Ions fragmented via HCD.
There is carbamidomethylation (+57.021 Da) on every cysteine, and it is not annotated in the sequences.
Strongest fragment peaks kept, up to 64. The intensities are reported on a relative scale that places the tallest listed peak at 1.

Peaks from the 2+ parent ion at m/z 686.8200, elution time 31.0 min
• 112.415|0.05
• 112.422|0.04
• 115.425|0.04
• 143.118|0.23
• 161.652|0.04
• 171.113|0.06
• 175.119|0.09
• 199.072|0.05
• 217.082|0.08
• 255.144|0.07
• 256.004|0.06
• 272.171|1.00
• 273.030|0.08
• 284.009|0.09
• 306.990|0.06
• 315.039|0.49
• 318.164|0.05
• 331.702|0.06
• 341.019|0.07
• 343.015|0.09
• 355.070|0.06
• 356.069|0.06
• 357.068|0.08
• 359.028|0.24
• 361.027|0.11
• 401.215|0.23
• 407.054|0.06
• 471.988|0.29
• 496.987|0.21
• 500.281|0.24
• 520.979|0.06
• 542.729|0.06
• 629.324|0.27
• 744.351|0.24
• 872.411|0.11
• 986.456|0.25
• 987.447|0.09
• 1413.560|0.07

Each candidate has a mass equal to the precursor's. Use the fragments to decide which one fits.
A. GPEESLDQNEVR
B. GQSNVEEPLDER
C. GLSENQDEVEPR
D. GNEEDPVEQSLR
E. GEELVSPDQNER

GLSENQDEVEPR, choice C.

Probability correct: 99%
Ion assignments:
143.118  a2
171.113  b2
175.119  y1
199.072  internal-SE-H2O
217.082  internal-SE
255.144  y2-NH3
272.171  y2
401.215  y3
500.281  y4
629.324  y5
744.351  y6
872.411  y7
986.456  y8